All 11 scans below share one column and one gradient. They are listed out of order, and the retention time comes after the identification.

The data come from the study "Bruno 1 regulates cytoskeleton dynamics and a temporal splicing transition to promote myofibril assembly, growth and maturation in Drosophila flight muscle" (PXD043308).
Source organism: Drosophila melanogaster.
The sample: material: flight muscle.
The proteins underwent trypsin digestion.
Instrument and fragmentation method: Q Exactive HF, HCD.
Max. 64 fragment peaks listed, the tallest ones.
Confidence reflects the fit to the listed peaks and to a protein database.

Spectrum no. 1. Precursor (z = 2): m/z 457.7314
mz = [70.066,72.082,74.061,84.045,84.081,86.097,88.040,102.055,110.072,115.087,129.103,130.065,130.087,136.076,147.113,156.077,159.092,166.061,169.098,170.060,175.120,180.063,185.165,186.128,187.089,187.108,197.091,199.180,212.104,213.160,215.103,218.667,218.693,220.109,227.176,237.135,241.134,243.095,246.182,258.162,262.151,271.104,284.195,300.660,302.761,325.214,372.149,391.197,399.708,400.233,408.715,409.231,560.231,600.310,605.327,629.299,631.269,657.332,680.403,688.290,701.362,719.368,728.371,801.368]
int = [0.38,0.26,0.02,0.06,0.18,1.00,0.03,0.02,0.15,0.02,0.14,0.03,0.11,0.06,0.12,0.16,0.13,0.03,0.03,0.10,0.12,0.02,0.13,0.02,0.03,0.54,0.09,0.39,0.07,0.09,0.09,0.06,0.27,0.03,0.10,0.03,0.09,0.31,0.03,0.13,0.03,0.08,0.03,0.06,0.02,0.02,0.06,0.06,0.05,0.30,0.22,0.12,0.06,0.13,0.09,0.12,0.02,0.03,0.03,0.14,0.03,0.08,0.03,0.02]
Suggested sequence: ILGATSTDH
ID confidence: 0.99
Peak labels: 156.077 is y1, 271.104 is y2, 372.149 is y3, 560.231 is y5, 631.269 is y6, 688.290 is y7, 801.368 is y8, 227.176 is b2, 284.195 is b3, 199.180 is a2, 74.061 is Imm-T, 86.097 is Imm-L/I, 88.040 is Imm-D, 110.072 is Imm-H
RT: 28.8 min

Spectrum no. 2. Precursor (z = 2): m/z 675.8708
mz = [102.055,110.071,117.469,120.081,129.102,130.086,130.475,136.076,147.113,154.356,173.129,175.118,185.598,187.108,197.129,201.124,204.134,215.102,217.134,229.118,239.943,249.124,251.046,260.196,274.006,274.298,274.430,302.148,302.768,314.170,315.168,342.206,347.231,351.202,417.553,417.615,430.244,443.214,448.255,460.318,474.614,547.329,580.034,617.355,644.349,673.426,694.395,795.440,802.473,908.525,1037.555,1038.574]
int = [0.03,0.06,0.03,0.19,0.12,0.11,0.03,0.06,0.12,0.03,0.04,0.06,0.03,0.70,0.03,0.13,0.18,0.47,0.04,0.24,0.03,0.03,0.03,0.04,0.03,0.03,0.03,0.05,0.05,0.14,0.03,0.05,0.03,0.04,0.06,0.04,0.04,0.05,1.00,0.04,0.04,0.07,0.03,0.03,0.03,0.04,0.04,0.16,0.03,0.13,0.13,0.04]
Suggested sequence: DVVELTFVPFGK
ID confidence: 0.99
Peak labels: 147.113 is y1, 204.134 is y2, 351.202 is y3, 448.255 is y4, 547.329 is y5, 694.395 is y6, 795.440 is y7, 908.525 is y8, 1037.555 is y9, 215.102 is b2, 314.170 is b3, 443.214 is b4, 129.102 is y1-H2O, 130.086 is y1-NH3, 430.244 is y4-H2O, 187.108 is a2, 197.129 is internal VP, 201.124 is internal VE-CO, 229.118 is internal VE, 249.124 is internal TF, 302.148 is internal PFG, 102.055 is Imm-E, 120.081 is Imm-F
RT: 71.0 min

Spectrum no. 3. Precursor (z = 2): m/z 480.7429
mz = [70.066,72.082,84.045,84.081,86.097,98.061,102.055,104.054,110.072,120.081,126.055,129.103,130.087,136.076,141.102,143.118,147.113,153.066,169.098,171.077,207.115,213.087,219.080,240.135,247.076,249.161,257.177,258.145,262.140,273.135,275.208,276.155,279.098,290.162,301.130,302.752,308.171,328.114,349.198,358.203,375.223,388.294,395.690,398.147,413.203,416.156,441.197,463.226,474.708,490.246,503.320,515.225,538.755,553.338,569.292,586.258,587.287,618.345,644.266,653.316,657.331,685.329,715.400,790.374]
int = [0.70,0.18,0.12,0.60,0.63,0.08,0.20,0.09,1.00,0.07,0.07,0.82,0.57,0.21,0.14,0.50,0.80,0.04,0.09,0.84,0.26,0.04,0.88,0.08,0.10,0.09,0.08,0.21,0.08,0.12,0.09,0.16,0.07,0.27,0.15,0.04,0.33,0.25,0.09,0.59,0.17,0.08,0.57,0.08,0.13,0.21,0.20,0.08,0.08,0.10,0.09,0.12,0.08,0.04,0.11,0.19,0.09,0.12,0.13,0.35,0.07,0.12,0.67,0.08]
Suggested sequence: GLHYDVEK
ID confidence: 0.99
Peak labels: 147.113 is y1, 276.155 is y2, 375.223 is y3, 490.246 is y4, 653.316 is y5, 790.374 is y6, 395.690 is y6++, 308.171 is b3, 586.258 is b5, 685.329 is b6, 129.103 is y1-H2O, 130.087 is y1-NH3, 258.145 is y2-H2O, 290.162 is b3-H2O, 143.118 is a2, 657.331 is a6, 273.135 is internal HY-CO, 279.098 is internal YD, 301.130 is internal HY, 416.156 is internal HYD, 515.225 is internal HYDV, 72.082 is Imm-V, 84.045 is Imm-E-H2O, 84.081 is Imm-K-NH3, 86.097 is Imm-L/I, 102.055 is Imm-E, 110.072 is Imm-H, 136.076 is Imm-Y
RT: 29.6 min

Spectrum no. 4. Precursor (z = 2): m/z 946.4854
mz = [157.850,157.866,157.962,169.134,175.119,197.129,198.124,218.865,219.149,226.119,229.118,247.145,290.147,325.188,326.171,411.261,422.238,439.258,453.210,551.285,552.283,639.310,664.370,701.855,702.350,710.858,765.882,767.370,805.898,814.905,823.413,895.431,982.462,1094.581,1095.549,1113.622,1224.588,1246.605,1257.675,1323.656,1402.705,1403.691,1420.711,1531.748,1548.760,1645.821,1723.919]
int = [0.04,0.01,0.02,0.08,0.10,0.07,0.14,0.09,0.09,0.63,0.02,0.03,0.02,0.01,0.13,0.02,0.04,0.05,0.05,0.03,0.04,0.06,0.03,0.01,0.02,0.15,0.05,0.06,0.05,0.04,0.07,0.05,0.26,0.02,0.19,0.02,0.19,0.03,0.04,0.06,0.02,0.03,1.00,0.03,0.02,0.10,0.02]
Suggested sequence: FVPQPVEISQQSVYDR
ID confidence: 0.99
Peak labels: 175.119 is y1, 290.147 is y2, 453.210 is y3, 552.283 is y4, 639.310 is y5, 767.370 is y6, 895.431 is y7, 982.462 is y8, 1095.549 is y9, 1224.588 is y10, 1323.656 is y11, 1420.711 is y12, 710.858 is y12++, 1548.760 is y13, 1645.821 is y14, 823.413 is y14++, 247.145 is b2, 1402.705 is y12-H2O, 1403.691 is y12-NH3, 701.855 is y12-H2O++, 702.350 is y12-NH3++, 1531.748 is y13-NH3, 765.882 is y13-H2O++, 814.905 is y14-NH3++, 219.149 is a2, 169.134 is internal VP-CO, 197.129 is internal VP, 198.124 is internal PQ-CO, 226.119 is internal PQ, 229.118 is internal VE, 325.188 is internal VPQ, 326.171 is internal PVE, 422.238 is internal VPQP, 439.258 is internal PVEI, 551.285 is internal PQPVE, 664.370 is internal PQPVEI
RT: 54.5 min

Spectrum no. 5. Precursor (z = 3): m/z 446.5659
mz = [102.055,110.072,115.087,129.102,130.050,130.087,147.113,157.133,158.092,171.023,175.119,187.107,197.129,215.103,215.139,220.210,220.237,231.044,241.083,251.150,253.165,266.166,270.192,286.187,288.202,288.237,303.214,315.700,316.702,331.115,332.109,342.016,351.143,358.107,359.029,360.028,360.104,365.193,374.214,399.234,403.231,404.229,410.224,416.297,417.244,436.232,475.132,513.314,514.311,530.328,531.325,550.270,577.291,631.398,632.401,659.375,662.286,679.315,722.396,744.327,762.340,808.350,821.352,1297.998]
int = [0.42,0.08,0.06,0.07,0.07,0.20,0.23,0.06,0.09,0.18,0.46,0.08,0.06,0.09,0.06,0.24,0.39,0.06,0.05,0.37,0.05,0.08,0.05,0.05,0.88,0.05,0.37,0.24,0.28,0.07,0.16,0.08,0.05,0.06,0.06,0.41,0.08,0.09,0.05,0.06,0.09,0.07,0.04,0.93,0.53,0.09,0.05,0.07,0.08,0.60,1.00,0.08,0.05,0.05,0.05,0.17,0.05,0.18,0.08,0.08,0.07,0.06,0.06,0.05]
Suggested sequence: LHNANEEIELR
ID confidence: 0.99
Peak labels: 175.119 is y1, 288.202 is y2, 417.244 is y3, 530.328 is y4, 659.375 is y5, 251.150 is b2, 365.193 is b3, 436.232 is b4, 550.270 is b5, 679.315 is b6, 808.350 is b7, 158.092 is y1-NH3, 270.192 is y2-H2O, 399.234 is y3-H2O, 662.286 is b6-NH3, 102.055 is Imm-E, 110.072 is Imm-H
RT: 36.8 min

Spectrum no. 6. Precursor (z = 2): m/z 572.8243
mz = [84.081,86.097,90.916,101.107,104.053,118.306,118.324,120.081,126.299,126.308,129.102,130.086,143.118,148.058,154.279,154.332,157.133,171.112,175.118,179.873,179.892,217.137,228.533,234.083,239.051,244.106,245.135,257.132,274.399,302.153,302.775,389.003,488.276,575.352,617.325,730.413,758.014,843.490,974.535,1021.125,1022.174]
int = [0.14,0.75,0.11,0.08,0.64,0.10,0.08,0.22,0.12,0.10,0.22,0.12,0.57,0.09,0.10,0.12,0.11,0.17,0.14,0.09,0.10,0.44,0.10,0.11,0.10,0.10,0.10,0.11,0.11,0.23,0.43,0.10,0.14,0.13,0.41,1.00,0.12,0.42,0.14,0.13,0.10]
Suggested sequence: GIMILEELAR
ID confidence: 0.99
Peak labels: 175.118 is y1, 488.276 is y4, 617.325 is y5, 730.413 is y6, 843.490 is y7, 974.535 is y8, 171.112 is b2, 302.153 is b3, 143.118 is a2, 86.097 is Imm-L/I, 104.053 is Imm-M
RT: 68.4 min

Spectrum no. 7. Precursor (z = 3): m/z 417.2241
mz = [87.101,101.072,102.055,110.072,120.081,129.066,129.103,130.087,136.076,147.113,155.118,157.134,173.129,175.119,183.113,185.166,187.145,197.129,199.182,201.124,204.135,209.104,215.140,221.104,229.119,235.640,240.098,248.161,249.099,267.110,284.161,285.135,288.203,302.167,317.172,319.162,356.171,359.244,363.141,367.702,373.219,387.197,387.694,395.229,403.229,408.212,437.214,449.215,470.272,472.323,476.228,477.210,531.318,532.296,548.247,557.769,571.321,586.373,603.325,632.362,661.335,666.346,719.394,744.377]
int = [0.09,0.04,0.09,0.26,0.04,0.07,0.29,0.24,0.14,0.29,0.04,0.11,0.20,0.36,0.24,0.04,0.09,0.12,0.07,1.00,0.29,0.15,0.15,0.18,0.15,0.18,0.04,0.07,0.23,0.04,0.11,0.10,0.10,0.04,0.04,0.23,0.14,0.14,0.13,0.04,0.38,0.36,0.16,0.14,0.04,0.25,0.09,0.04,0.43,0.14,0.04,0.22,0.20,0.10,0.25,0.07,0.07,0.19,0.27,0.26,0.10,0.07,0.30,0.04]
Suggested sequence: EVEHAITPPTR
ID confidence: 0.99
Peak labels: 175.119 is y1, 373.219 is y3, 470.272 is y4, 235.640 is y4++, 571.321 is y5, 229.119 is b2, 477.210 is b4-H2O, 548.247 is b5-H2O, 661.335 is b6-H2O, 102.055 is a1, 201.124 is a2, 437.214 is internal VEHA, 110.072 is Imm-H
RT: 33.8 min

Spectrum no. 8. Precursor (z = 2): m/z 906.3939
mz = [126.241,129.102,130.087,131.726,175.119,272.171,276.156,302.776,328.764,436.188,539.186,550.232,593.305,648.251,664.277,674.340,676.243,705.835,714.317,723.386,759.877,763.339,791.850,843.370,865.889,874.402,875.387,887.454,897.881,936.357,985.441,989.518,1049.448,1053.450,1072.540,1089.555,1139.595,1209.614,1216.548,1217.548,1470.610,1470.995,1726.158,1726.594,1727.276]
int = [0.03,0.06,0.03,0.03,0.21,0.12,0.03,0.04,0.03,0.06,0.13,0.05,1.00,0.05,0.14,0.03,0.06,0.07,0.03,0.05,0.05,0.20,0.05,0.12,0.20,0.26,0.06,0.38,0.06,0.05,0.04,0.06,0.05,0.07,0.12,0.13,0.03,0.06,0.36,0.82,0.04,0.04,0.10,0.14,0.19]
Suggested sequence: NDGDHHM[+15.9949]LIVNNC[+57.0215]EK
ID confidence: 0.99
Peak labels: 276.156 is y2, 436.188 is y3, 550.232 is y4, 664.277 is y5, 763.339 is y6, 989.518 is y8, 705.835 is y11++, 791.850 is y13++, 539.186 is b5, 676.243 is b6, 936.357 is b8, 1049.448 is b9, 129.102 is y1-H2O, 130.087 is y1-NH3, 1072.540 is y9-CH4SO, 1209.614 is y10-CH4SO, 648.251 is a6, 874.402 is p-CH4SO++, 897.881 is p-NH3++
RT: 28.5 min

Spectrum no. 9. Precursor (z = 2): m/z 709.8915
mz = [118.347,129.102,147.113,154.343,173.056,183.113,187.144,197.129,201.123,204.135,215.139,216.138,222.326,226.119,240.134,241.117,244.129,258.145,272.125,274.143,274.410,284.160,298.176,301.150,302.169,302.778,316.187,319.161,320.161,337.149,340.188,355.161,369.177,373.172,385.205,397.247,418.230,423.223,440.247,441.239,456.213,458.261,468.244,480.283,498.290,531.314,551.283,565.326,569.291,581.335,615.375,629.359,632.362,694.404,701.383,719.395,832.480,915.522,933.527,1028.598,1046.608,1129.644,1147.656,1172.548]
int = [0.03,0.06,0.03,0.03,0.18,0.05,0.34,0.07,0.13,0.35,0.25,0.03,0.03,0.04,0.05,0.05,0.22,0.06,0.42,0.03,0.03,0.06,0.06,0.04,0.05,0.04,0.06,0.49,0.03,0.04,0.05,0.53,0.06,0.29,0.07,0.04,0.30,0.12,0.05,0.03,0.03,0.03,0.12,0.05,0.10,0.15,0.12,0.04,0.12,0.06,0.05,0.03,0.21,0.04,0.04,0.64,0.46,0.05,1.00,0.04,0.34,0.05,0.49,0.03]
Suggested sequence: DGVTLTLSTLVDGK
ID confidence: 0.99
Peak labels: 147.113 is y1, 204.135 is y2, 319.161 is y3, 418.230 is y4, 531.314 is y5, 632.362 is y6, 719.395 is y7, 832.480 is y8, 933.527 is y9, 1046.608 is y10, 1147.656 is y11, 173.056 is b2, 272.125 is b3, 373.172 is b4, 129.102 is y1-H2O, 301.150 is y3-H2O, 915.522 is y9-H2O, 458.261 is y9-H2O++, 1028.598 is y10-H2O, 1129.644 is y11-H2O, 565.326 is y11-H2O++, 355.161 is b4-H2O, 468.244 is b5-H2O, 569.291 is b6-H2O, 244.129 is a3, 701.383 is p-NH3++, 183.113 is internal VT-H2O, 187.144 is internal TL-CO, 197.129 is internal TL-H2O, 201.123 is internal VT, 215.139 is internal TL, 240.134 is internal GVT-H2O, 258.145 is internal GVT, 284.160 is internal TLS-H2O, 298.176 is internal TLT-H2O, 302.169 is internal TLS, 316.187 is internal TLT, 385.205 is internal LVDG
RT: 68.6 min

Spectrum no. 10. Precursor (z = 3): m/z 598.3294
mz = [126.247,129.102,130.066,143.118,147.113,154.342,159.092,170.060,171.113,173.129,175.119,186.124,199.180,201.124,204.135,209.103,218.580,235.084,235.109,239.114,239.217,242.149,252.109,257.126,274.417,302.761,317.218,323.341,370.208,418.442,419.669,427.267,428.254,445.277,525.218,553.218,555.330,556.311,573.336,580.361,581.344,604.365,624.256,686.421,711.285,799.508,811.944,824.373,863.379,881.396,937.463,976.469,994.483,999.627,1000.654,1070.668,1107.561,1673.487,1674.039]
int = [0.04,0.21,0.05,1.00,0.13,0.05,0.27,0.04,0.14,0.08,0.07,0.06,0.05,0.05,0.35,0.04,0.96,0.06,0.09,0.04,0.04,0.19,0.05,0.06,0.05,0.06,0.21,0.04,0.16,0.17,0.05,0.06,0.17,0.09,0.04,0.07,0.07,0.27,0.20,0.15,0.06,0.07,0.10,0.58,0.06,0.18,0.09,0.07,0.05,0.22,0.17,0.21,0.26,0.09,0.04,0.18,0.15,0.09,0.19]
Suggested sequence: GLDWNHASLILQQLGK
ID confidence: 0.99
Peak labels: 147.113 is y1, 204.135 is y2, 317.218 is y3, 445.277 is y4, 573.336 is y5, 686.421 is y6, 799.508 is y7, 999.627 is y9, 1070.668 is y10, 604.365 is y11++, 811.944 is y14++, 171.113 is b2, 881.396 is b8, 994.483 is b9, 1107.561 is b10, 129.102 is y1-H2O, 186.124 is y2-H2O, 427.267 is y4-H2O, 428.254 is y4-NH3, 556.311 is y5-NH3, 863.379 is b8-H2O, 976.469 is b9-H2O, 143.118 is a2, 173.129 is internal SL-CO, 201.124 is internal SL, 209.103 is internal HA, 242.149 is internal LQ, 252.109 is internal NH, 257.126 is internal QQ, 370.208 is internal LQQ, 553.218 is internal DWNH, 159.092 is Imm-W
RT: 69.5 min

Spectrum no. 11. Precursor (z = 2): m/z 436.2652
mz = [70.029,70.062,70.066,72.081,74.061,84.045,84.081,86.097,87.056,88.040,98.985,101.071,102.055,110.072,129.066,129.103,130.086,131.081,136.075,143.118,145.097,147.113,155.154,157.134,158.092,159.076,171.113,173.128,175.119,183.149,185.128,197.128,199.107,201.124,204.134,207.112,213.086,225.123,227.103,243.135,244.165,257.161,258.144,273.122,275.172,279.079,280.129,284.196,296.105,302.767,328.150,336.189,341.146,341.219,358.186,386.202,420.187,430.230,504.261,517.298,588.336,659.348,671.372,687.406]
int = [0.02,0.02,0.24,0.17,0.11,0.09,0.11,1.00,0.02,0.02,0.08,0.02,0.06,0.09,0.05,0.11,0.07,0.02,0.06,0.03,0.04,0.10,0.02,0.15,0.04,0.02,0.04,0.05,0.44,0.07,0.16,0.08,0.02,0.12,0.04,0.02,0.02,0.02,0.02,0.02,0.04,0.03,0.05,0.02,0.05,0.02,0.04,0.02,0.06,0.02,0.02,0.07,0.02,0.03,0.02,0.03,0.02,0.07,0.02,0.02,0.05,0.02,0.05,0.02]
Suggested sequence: IAVALEQK
ID confidence: 0.99
Peak labels: 147.113 is y1, 275.172 is y2, 517.298 is y4, 588.336 is y5, 687.406 is y6, 185.128 is b2, 284.196 is b3, 129.103 is y1-H2O, 130.086 is y1-NH3, 257.161 is y2-H2O, 258.144 is y2-NH3, 386.202 is y3-H2O, 157.134 is a2, 143.118 is internal AV-CO, 171.113 is internal AV, 225.123 is internal LE-H2O, 243.135 is internal LE, 72.081 is Imm-V, 84.045 is Imm-E-H2O, 84.081 is Imm-K-NH3, 86.097 is Imm-L/I, 101.071 is Imm-Q, 102.055 is Imm-E
RT: 37.7 min